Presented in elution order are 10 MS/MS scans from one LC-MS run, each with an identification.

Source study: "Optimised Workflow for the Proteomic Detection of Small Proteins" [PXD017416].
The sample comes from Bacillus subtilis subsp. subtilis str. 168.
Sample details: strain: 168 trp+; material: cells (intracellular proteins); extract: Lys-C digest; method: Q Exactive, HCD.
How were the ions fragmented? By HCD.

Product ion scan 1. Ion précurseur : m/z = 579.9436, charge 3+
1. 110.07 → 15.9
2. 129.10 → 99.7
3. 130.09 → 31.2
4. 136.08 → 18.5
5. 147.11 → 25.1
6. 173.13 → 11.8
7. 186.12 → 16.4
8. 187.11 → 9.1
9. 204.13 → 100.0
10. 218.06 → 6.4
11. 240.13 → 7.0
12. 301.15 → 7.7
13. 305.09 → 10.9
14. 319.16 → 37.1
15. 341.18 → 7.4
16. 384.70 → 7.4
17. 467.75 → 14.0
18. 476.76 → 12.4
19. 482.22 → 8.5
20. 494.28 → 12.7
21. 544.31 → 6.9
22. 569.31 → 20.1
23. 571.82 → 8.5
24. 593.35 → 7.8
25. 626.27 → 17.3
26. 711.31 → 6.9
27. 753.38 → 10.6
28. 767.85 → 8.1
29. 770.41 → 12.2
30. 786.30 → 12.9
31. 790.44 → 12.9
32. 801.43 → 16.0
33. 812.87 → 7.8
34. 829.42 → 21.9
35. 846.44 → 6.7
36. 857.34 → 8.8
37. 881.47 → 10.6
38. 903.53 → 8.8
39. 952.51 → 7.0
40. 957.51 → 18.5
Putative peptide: LSHRVC[+57.0215]KAC[+57.0215]GSYN[+0.9840]GK
Conf.: 0.99
Elemental formula: C71H116N24O23S2
Cleavages seen: 11 of 14
Protein: Large ribosomal subunit protein bL32 (rpmF, O34687)
Protein positions: 38-52
Species: Bacillus subtilis
Ions assigned:
* 110.07 = imm. H
* 129.10 = y1-18
* 130.09 = y1-17
* 136.08 = imm. Y
* 147.11 = y1
* 173.13 = a2
* 186.12 = y2-18
* 187.11 = y2-17
* 204.13 = y2
* 218.06 = internal C[+57.0215]G
* 301.15 = y3-18
* 305.09 = internal C[+57.0215]GS
* 319.16 = y3
* 467.75 = b8-18^2+
* 476.76 = b8^2+
* 482.22 = y4
* 494.28 = b4
* 593.35 = b5
* 626.27 = y6
* 753.38 = b6
* 767.85 = b13^2+
* 786.30 = y7
* 812.87 = y14^2+
* 857.34 = y8
* 881.47 = b7
* 952.51 = b8

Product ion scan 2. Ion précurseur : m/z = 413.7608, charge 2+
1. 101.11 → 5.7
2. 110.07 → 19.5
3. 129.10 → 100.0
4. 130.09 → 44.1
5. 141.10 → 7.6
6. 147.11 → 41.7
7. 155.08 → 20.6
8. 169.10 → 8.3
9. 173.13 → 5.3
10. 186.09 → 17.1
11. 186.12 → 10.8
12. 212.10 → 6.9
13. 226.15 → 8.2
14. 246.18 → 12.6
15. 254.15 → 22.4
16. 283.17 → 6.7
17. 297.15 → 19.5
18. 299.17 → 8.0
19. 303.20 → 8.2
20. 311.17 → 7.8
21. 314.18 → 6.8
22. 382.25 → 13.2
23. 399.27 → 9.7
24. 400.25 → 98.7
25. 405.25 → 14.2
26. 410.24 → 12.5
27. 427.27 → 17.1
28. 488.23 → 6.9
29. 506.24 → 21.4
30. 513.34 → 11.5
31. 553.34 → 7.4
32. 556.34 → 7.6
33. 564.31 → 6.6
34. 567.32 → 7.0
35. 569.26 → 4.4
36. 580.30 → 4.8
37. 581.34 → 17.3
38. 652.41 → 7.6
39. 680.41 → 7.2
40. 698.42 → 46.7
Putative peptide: KGQIPGVK
Conf.: 0.99
Elemental formula: C37H67N11O10
Cleavages seen: 7 of 7
Ions assigned:
* 101.11 = a1
* 129.10 = y1-18
* 130.09 = y1-17
* 147.11 = y1
* 155.08 = internal PG
* 169.10 = b2-17
* 186.09 = internal GQ
* 186.12 = b2
* 246.18 = y2
* 254.15 = b5-17^2+
* 297.15 = b3-17
* 299.17 = internal GQI
* 303.20 = y3
* 314.18 = b3
* 382.25 = y4-18
* 399.27 = a4
* 400.25 = y4
* 405.25 = parent-17^2+
* 410.24 = b4-17
* 427.27 = b4
* 513.34 = y5
* 553.34 = a6
* 564.31 = b6-17
* 581.34 = b6
* 652.41 = a7
* 680.41 = b7
* 698.42 = y7

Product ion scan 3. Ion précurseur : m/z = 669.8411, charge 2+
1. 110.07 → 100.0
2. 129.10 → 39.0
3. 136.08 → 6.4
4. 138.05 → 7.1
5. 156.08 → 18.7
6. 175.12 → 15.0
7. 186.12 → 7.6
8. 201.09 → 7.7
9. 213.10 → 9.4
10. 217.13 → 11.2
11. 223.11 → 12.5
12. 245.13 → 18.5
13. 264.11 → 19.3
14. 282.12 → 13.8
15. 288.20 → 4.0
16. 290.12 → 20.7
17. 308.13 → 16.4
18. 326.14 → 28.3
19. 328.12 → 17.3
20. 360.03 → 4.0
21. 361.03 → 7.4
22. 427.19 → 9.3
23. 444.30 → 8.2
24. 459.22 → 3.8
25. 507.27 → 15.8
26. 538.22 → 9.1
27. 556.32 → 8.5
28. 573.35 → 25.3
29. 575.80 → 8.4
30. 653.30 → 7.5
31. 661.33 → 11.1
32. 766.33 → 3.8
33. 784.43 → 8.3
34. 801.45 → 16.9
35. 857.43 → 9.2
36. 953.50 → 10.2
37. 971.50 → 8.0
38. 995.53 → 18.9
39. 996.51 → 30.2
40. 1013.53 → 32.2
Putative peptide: STHPDLDERIR
Conf.: 0.99
Elemental formula: C55H91N19O20
Cleavages seen: 7 of 10
Protein: Protease HtpX homolog (htpX, O31657)
Protein positions: 283-293
Species: Bacillus subtilis
Ions assigned:
* 110.07 = imm. H
* 175.12 = y1
* 288.20 = y2
* 308.13 = b3-18
* 326.14 = b3
* 444.30 = y3
* 507.27 = y8^2+
* 538.22 = b5
* 556.32 = y4-17
* 573.35 = y4
* 575.80 = y9^2+
* 661.33 = parent-17^2+
* 766.33 = b7
* 784.43 = y6-17
* 801.45 = y6
* 995.53 = y8-18
* 996.51 = y8-17
* 1013.53 = y8

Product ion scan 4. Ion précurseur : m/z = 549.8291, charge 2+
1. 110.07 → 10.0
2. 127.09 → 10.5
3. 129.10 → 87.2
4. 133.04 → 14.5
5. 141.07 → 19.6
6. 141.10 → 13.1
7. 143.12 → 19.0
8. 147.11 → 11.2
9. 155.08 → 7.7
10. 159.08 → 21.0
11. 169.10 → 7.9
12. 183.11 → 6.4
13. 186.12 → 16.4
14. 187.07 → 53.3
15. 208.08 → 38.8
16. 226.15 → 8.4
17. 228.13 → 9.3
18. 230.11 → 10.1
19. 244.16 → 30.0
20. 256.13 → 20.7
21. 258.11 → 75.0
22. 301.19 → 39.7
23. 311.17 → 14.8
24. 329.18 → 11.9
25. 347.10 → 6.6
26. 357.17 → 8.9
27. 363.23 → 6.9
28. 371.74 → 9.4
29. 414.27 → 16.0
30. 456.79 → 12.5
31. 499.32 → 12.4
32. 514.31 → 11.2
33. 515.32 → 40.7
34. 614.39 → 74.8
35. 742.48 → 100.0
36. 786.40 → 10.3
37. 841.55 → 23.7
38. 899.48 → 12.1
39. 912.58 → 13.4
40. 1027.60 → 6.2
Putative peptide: ADAVKVTLGPK
Conf.: 0.99
Elemental formula: C49H87N13O15
Cleavages seen: 10 of 10
Protein: Chaperonin GroEL (groEL, P28598)
Protein positions: 23-33
Species: Bacillus subtilis
Ions assigned:
* 127.09 = internal GP-28
* 129.10 = y1-18
* 147.11 = y1
* 155.08 = internal GP
* 159.08 = a2
* 187.07 = b2
* 226.15 = y2-18
* 230.11 = a3
* 244.16 = y2
* 258.11 = b3
* 301.19 = y3
* 329.18 = a4
* 357.17 = b4
* 363.23 = y7-17^2+
* 371.74 = y7^2+
* 414.27 = y4
* 456.79 = y9^2+
* 514.31 = y10^2+
* 515.32 = y5
* 614.39 = y6
* 742.48 = y7
* 841.55 = y8
* 912.58 = y9

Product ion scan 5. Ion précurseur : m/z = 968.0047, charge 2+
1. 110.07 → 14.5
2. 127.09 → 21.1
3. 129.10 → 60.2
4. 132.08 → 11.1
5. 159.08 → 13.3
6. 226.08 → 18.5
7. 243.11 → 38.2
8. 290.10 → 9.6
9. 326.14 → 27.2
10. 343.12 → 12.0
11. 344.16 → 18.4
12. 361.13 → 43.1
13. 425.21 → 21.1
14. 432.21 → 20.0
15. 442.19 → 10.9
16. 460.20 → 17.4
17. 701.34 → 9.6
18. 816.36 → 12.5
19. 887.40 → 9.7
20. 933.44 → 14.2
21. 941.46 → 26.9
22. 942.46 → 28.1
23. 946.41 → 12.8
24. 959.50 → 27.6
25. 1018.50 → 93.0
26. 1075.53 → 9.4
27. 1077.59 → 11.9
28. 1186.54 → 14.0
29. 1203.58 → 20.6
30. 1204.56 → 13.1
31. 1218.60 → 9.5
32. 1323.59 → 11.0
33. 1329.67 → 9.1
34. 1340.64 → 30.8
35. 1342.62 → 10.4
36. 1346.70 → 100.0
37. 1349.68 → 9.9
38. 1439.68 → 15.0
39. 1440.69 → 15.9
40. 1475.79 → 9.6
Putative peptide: ASSDVKPGDELTVRFGQK at M+1
Conf.: 0.90
Elemental formula: C83H136N24O29
Cleavages seen: 4 of 17
Protein: RQC P-site tRNA stabilizing factor (rqcP, P37557)
Protein positions: 37-54
Species: Bacillus subtilis
Ions assigned:
* 129.10 = y1-18
* 159.08 = b2
* 290.10 = internal SSD
* 343.12 = b4-18
* 361.13 = b4
* 432.21 = a5
* 442.19 = b5-18
* 460.20 = b5
* 1329.67 = y12-17
* 1346.70 = y12

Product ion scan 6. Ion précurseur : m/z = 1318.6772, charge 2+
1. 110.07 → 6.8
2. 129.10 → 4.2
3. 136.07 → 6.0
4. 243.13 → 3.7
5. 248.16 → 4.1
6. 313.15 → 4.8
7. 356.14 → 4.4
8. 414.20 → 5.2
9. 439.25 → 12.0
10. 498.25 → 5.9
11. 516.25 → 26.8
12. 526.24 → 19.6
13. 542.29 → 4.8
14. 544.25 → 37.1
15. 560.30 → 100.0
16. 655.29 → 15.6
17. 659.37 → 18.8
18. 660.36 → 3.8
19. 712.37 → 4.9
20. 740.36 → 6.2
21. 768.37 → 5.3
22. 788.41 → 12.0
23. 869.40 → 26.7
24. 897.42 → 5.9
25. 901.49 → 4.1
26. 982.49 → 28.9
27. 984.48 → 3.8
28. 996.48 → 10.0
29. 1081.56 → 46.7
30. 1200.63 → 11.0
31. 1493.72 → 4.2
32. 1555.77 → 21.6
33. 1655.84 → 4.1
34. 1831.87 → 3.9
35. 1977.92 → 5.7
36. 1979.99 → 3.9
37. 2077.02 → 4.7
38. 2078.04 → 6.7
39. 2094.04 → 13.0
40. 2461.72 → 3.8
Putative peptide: VGYSHPVEIVPEEGIEIEVPSQTK
Conf.: 0.99
Elemental formula: C118H186N28O40
Cleavages seen: 12 of 23
Protein: Large ribosomal subunit protein uL6 (rplF, P46898)
Protein positions: 108-131
Species: Bacillus subtilis
Ions assigned:
* 110.07 = imm. H
* 129.10 = a2
* 136.07 = imm. Y
* 243.13 = internal EI
* 248.16 = y2
* 313.15 = internal PSQ
* 356.14 = internal PEE
* 414.20 = internal PSQT
* 439.25 = internal PVEI
* 516.25 = a5
* 526.24 = b5-18
* 542.29 = y5-18
* 544.25 = b5
* 560.30 = y5
* 655.29 = internal PEEGIE
* 659.37 = y6
* 712.37 = a7
* 740.36 = b7
* 788.41 = y7
* 869.40 = b8
* 901.49 = y8
* 982.49 = b9
* 1081.56 = b10
* 1200.63 = y11
* 1493.72 = b14
* 1555.77 = y14
* 2077.02 = b19
* 2078.04 = b19 isotope

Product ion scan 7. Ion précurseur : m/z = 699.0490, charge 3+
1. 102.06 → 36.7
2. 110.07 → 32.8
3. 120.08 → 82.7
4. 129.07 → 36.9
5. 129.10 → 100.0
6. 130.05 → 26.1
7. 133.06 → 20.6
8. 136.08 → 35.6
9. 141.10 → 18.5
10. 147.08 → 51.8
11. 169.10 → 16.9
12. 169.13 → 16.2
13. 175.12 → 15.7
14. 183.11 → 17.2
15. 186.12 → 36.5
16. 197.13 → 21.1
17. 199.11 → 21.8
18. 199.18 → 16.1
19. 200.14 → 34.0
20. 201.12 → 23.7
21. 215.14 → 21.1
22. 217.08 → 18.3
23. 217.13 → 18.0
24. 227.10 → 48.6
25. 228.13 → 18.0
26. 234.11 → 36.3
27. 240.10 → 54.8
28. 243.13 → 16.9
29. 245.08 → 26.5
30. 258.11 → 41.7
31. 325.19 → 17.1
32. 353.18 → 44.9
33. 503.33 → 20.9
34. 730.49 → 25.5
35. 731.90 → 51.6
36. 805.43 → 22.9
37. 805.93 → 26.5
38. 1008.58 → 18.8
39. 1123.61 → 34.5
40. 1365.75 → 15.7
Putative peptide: EQLIFPEIDYDKVTKVR at M+2
Conf.: 0.99
Elemental formula: C96H153N23O29
Cleavages seen: 9 of 16
Protein: Large ribosomal subunit protein uL5 (rplE, P12877)
Protein positions: 134-150
Species: Bacillus subtilis
Ions assigned:
* 102.06 = a1
* 120.08 = imm. F
* 136.08 = imm. Y
* 175.12 = y1
* 183.11 = internal VT-18
* 199.11 = internal PE-28
* 201.12 = internal VT
* 215.14 = internal EI-28
* 227.10 = internal PE
* 240.10 = b2-18
* 243.13 = internal EI
* 258.11 = b2
* 353.18 = b3-18
* 503.33 = y4
* 730.49 = y6
* 731.90 = y12^2+
* 805.43 = y13^2+
* 805.93 = y13^2+ isotope
* 1008.58 = y8
* 1123.61 = y9
* 1365.75 = y11

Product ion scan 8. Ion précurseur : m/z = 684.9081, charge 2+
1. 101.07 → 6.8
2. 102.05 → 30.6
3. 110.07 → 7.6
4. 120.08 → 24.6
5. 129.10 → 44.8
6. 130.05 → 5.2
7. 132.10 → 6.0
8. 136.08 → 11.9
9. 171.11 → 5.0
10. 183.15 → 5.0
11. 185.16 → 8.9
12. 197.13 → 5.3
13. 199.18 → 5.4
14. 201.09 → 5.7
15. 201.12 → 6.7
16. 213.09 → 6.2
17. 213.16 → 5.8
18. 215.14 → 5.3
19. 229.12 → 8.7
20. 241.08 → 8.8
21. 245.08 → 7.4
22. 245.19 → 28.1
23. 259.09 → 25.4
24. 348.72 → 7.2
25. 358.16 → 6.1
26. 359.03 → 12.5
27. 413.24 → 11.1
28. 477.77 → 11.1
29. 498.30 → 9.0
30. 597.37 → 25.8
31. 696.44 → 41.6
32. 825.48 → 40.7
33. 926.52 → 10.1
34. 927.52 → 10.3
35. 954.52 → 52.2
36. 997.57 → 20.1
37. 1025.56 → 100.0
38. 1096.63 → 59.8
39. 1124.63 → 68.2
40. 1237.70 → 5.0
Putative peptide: RLVEVVEEAVII
Conf.: 0.99
Elemental formula: C62H109N15O19
Cleavages seen: 8 of 11
Protein: Small ribosomal subunit protein uS17 (rpsQ, P12874)
Protein positions: 76-87
Species: Bacillus subtilis
Ions assigned:
* 102.05 = imm. E
* 132.10 = y1
* 171.11 = internal AV
* 185.16 = internal LV-28
* 201.09 = internal EA
* 201.12 = internal VE-28
* 213.16 = internal LV
* 229.12 = internal VE
* 241.08 = internal EE-18
* 245.19 = y2
* 259.09 = internal EE
* 348.72 = b6^2+
* 358.16 = internal VEE
* 413.24 = b7^2+
* 477.77 = b8^2+
* 498.30 = b4
* 597.37 = b5
* 696.44 = b6
* 825.48 = b7
* 954.52 = b8
* 997.57 = a9
* 1025.56 = b9
* 1096.63 = a10
* 1124.63 = b10

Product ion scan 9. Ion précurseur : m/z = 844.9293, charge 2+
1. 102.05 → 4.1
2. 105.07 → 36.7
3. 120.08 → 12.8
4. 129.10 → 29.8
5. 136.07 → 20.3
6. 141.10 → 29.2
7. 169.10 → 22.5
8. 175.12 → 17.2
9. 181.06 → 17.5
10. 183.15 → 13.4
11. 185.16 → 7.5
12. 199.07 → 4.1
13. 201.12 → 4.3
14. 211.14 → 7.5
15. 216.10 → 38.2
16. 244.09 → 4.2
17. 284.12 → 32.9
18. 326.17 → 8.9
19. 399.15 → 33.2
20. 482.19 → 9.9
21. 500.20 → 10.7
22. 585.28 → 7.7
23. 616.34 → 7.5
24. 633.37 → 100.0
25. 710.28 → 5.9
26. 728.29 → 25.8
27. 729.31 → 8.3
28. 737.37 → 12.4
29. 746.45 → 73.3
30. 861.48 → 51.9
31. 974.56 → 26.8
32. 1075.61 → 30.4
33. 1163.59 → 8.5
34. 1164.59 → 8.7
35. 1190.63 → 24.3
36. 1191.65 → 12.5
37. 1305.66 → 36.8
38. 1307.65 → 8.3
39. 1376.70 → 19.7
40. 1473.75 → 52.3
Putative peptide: SQPADDTLDIPTFLR
Conf.: 0.99
Elemental formula: C74H117N19O26
Cleavages seen: 10 of 14
Protein: Cell division protein FtsZ (ftsZ, P17865)
Protein positions: 362-376
Species: Bacillus subtilis
Ions assigned:
* 120.08 = imm. F
* 141.10 = internal PA-28
* 169.10 = internal PA
* 175.12 = y1
* 183.15 = internal IP-28
* 199.07 = b2-17
* 211.14 = internal IP
* 216.10 = b2
* 284.12 = internal PAD
* 326.17 = internal DIP
* 399.15 = internal PADD
* 482.19 = b5-17
* 500.20 = internal PADDT
* 616.34 = y5-17
* 633.37 = y5
* 737.37 = y13^2+
* 746.45 = y6
* 861.48 = y7
* 974.56 = y8
* 1075.61 = y9
* 1190.63 = y10
* 1305.66 = y11
* 1376.70 = y12
* 1473.75 = y13

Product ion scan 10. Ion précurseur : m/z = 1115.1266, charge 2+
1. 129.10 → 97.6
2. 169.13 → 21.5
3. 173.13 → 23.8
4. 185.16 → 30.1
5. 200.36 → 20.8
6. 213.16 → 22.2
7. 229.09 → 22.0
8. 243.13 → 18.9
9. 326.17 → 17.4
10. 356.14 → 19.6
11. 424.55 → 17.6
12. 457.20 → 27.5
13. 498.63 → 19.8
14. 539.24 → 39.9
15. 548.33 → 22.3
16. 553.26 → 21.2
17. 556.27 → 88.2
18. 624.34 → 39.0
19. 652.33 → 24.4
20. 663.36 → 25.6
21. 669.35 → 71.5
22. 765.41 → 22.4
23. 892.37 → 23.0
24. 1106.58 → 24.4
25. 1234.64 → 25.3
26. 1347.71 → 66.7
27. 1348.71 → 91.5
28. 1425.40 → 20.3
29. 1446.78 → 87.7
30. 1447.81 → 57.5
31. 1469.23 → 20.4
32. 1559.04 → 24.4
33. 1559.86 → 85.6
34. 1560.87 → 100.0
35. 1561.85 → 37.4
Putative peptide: VIDNNIIVLEDLTLDTAKTK at M+1
Conf.: 0.90
Elemental formula: C98H170N24O34
Cleavages seen: 8 of 19
Protein: Large ribosomal subunit protein uL4 (rplD, P42921)
Protein positions: 118-137
Species: Bacillus subtilis
Ions assigned:
* 129.10 = y1-18
* 185.16 = a2
* 213.16 = b2
* 539.24 = b5-17
* 548.33 = y5
* 556.27 = b5
* 652.33 = b6-17
* 663.36 = y6
* 669.35 = b6
* 765.41 = b7-17
* 1106.58 = b10-17
* 1234.64 = y11
* 1347.71 = y12
* 1348.71 = y12 isotope
* 1446.78 = y13
* 1559.86 = y14
* 1560.87 = y14 isotope